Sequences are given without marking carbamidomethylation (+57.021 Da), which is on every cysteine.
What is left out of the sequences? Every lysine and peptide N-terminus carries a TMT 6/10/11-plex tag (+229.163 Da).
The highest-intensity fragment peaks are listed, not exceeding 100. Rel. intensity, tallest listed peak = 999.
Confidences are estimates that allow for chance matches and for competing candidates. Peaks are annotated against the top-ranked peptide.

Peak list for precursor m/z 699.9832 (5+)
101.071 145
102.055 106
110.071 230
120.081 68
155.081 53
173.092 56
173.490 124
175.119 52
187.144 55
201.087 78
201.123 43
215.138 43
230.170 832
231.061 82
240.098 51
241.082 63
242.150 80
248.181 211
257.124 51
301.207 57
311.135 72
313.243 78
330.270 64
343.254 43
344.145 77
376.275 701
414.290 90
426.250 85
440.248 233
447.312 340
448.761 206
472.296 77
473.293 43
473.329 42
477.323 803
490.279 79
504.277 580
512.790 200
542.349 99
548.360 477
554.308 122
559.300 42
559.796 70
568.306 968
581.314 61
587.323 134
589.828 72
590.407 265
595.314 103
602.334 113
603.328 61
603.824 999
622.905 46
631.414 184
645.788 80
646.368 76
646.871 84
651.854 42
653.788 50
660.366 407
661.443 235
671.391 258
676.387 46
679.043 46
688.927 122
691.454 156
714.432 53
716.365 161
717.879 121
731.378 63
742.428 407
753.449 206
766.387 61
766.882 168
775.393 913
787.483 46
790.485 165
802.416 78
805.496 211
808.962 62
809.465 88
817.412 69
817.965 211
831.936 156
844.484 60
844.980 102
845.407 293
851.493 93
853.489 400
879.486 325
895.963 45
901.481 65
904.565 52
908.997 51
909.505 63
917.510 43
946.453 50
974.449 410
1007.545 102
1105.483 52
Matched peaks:
| m/z | ion |
|---|---|
| 376.275 | y1 |
| 477.323 | y2 |
| 590.407 | y3 |
| 691.454 | y4 |
| 805.496 | y5 |
| 904.565 | y6 |
| 631.414 | y7++ |
| 688.927 | y8++ |
| 753.449 | y9++ |
| 817.965 | y10++ |
| 853.489 | y11++ |
| 917.510 | y12++ |
| 301.207 | b1 |
| 414.290 | b2 |
| 542.349 | b3 |
| 671.391 | b4 |
| 742.428 | b5 |
| 879.486 | b6 |
| 440.248 | b6++ |
| 1007.545 | b7 |
| 504.277 | b7++ |
| 568.306 | b8++ |
| 603.824 | b9++ |
| 660.366 | b10++ |
| 717.879 | b11++ |
| 775.393 | b12++ |
| 831.936 | b13++ |
| 895.963 | b14++ |
| 787.483 | y5-H2O |
| 622.905 | y7-NH3++ |
| 808.962 | y10-H2O++ |
| 809.465 | y10-NH3++ |
| 844.484 | y11-H2O++ |
| 844.980 | y11-NH3++ |
| 908.997 | y12-NH3++ |
| 559.300 | b8-H2O++ |
| 559.796 | b8-NH3++ |
| 595.314 | b9-NH3++ |
| 651.854 | b10-NH3++ |
| 766.387 | b12-H2O++ |
| 766.882 | b12-NH3++ |
| 714.432 | a5 |
| 851.493 | a6 |
| 173.092 | internal-EA-CO |
| 187.144 | internal-TL-CO |
| 201.087 | internal-EA |
| 215.138 | internal-TL |
| 231.061 | internal-DD |
| 242.150 | internal-LQ |
| 257.124 | internal-QQ |
| 344.145 | internal-LDD |
| 473.293 | internal-DK |
| 602.334 | internal-EDK |
| 731.378 | internal-EEDK |
| 101.071 | immonium Q |
| 102.055 | immonium E |
| 110.071 | immonium H |
| 230.170 | intact tag |
| 909.505 | y12-NH3++ M+1 |
Sequences that fit:
  ALQEAHQQALDDLQAEEDKVNTLTK (prob. 0.99)
Formula: C142[13C]12H254N37[15N]3O51; Matched intensity: 72%; Neutral mass: 3494.880 Da
Probably mixed in: LEDEEEM(+15.99)NAELTAK (3+), giving y2 447.312, b2 472.296, y3 548.360, b3 587.323, y4 661.443, b4 716.365, y5 790.485, b5 845.407, b6 974.449

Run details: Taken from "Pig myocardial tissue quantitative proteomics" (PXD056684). Derived from Sus scrofa domesticus. Enzymatic digestion was performed using trypsin. Run on Orbitrap Fusion, fragmented with HCD.